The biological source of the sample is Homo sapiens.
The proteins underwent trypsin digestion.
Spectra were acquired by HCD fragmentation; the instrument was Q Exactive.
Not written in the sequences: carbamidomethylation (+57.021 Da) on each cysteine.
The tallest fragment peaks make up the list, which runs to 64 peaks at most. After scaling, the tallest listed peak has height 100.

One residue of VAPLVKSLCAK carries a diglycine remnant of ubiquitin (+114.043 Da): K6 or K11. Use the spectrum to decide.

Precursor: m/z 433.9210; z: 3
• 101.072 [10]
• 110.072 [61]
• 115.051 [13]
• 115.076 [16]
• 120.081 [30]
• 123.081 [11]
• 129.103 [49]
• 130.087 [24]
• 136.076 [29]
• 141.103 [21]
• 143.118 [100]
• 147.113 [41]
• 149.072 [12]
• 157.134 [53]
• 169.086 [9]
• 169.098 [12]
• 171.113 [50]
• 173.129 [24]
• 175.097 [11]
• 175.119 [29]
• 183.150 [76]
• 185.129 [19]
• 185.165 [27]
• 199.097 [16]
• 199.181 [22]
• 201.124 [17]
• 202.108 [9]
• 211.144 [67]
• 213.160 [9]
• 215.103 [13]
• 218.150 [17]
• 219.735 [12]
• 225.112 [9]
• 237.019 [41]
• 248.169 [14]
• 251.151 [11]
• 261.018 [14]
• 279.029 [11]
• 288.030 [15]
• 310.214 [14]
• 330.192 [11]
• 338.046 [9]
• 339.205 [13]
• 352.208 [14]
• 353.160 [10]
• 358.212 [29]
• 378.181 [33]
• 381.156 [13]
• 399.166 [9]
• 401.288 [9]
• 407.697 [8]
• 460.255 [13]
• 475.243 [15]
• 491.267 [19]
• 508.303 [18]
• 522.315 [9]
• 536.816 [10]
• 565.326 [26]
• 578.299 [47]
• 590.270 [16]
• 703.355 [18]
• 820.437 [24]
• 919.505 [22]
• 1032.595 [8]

It is K6, and not K11, that fits y_1 at 147.113, y_3 at 378.181 and y_5 at 578.299. The position is K6, as in VAPLVK(gg)SLCAK.

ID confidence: 0.99
Fragment assignments:
m/z 143.118: a_2
m/z 171.113: b_2
m/z 129.103: y_1-H2O
m/z 578.299: y_5
m/z 147.113: y_1
m/z 378.181: y_3
m/z 565.326: y_9 2+
m/z 130.087: y_1-NH3
m/z 820.437: y_6
m/z 919.505: y_7
m/z 491.267: y_4
m/z 201.124: y_2-NH3
m/z 218.150: y_2
m/z 310.214: internal PLV
m/z 460.255: y_7 2+
m/z 1032.595: y_8